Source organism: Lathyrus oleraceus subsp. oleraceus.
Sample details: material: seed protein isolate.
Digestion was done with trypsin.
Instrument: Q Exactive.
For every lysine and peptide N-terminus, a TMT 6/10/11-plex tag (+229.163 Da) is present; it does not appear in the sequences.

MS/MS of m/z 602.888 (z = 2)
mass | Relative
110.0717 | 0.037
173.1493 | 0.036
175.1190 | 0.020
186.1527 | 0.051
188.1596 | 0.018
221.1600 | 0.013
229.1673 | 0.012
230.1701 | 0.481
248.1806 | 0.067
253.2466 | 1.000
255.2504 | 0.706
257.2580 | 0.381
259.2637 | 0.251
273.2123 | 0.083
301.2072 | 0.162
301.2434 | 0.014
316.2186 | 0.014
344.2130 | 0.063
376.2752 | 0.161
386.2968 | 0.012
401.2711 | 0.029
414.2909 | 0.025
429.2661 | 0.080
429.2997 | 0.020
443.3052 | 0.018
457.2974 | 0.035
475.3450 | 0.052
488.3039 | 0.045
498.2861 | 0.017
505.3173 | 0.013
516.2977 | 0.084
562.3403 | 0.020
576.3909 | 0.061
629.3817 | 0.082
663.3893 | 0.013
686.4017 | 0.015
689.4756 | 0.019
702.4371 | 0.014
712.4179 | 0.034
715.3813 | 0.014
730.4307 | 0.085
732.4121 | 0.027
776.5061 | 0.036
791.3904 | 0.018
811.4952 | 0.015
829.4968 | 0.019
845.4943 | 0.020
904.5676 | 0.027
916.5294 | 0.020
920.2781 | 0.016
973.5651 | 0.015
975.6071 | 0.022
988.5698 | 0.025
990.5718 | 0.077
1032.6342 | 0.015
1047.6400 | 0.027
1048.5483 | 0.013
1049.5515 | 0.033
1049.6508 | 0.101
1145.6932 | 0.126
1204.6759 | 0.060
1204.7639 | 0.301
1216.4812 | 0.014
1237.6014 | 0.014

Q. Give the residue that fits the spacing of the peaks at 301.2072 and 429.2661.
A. Peak-to-peak difference 128.0589; matches glutamine (Q), residue mass 128.0586.

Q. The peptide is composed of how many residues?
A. 7 residues in total.

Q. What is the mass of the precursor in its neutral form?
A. 1203.761 Da. Working: subtract the proton mass 1.00728 from the m/z, then multiply by 2.

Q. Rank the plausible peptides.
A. AQSLTVK
Assignment confidence: secure, 99%

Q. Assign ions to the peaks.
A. intact tag = 230.1701; a1 = 273.2123; b1 = 301.2072; y1 = 376.2752; a2 = 401.2711; b2 = 429.2661; y2 = 475.3450; a3 = 488.3039; b3-H2O = 498.2861; b3 = 516.2977; y3 = 576.3909; b4 = 629.3817; y4 = 689.4756; a5 = 702.4371; b5-H2O = 712.4179; b5 = 730.4307; y5 = 776.5061; b6 = 829.4968; y6 = 904.5676; precursor = 1204.7639

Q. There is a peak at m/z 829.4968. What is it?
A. m/z 829.4968 corresponds to b6, i.e. the first 6 residues (AQSLTV), charge 1+.

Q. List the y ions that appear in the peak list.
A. y1, y2, y3, y4, y5 and y6.

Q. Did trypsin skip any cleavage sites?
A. No missed cleavages.

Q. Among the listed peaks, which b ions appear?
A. b1, b2, b3, b4, b5 and b6.